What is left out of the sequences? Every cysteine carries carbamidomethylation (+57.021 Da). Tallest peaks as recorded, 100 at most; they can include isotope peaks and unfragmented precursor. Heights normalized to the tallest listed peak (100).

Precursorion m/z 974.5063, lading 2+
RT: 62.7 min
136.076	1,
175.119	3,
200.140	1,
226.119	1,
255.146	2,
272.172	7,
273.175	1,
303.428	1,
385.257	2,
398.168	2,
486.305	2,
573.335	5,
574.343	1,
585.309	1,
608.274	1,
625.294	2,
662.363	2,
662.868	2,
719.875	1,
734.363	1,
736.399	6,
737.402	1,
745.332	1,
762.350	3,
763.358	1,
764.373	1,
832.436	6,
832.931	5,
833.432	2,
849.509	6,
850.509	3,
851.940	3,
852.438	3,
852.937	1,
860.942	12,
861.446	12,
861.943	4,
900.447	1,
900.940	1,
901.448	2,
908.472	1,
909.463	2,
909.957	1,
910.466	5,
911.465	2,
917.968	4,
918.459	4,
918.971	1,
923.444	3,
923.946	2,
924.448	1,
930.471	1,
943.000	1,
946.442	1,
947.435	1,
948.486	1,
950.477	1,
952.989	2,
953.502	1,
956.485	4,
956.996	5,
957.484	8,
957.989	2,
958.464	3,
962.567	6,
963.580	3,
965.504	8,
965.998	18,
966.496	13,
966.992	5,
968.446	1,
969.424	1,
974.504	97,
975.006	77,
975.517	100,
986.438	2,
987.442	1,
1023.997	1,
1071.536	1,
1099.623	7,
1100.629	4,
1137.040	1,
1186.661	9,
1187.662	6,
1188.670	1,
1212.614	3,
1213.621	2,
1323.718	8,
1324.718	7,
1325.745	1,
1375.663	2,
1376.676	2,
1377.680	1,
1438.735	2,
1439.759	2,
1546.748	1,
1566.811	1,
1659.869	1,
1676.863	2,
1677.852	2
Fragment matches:
* 175.119 = y1 +R
* 272.172 = y2 +P
* 385.257 = y3 +I
* 486.305 = y4 +T
* 573.335 = y5 +S
* 736.399 = y6 +Y
* 962.567 = y8 +LL
* 1099.623 = y9 +H
* 1186.661 = y10 +S
* 1323.718 = y11 +H
* 662.363 = y11²⁺
* 1438.735 = y12 +D
* 719.875 = y12²⁺
* 1566.811 = y13 +Q
* 832.436 = y14²⁺ +P
* 860.942 = y15²⁺ +G
* 917.968 = y16²⁺ +N
* 625.294 = b6
* 762.350 = b7 +H
* 986.438 = b9 +SH
* 1212.614 = b11 +LL
* 1375.663 = b12 +Y
* 1676.863 = b15 +STI
* 255.146 = y2-NH3
* 851.940 = y15-H2O²⁺
* 909.463 = y16-NH3²⁺
* 608.274 = b6-NH3
* 745.332 = b7-NH3
* 968.446 = b9-H2O
* 969.424 = b9-NH3
* 1546.748 = b14-NH3
* 200.140 = a2
* 734.363 = a7
* 965.504 = precursor-H2O²⁺
* 965.998 = precursor-NH3²⁺
* 974.504 = precursor²⁺
* 226.119 = internal PQ
* 398.168 = internal GPQD
* 136.076 = immonium Y
* 273.175 = y2 13C
* 574.343 = y5 13C
* 662.868 = y11²⁺ 13C
* 737.402 = y6 13C
* 763.358 = b7 13C
* 832.931 = y14²⁺ 13C
* 833.432 = y14²⁺ 13C2
* 852.438 = y15-H2O²⁺ 13C
* 852.937 = y15-H2O²⁺ 13C2
* 861.446 = y15²⁺ 13C
* 861.943 = y15²⁺ 13C2
* 909.957 = y16-NH3²⁺ 13C
* 966.496 = precursor-NH3²⁺ 13C
* 966.992 = precursor-NH3²⁺ 13C2
* 975.006 = precursor²⁺ 13C
* 987.442 = b9 13C
* 1100.629 = y9 13C
* 1187.662 = y10 13C
* 1188.670 = y10 13C2
* 1213.621 = b11 13C
* 1324.718 = y11 13C
* 1376.676 = b12 13C
* 1377.680 = b12 13C2
* 1677.852 = b15 13C
Possible identities:
#1 LNGPQDHSHLLYSTIPR 0.99
PTMs: none
Molecular formula: C86H134N26O26
Share of listed intensity explained: 69%
Order not fixed by the main ion series: none

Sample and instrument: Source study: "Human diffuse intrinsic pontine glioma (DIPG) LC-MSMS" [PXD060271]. Species sampled: Homo sapiens. Digestion: trypsin. Data were collected with HCD fragmentation on Q Exactive HF.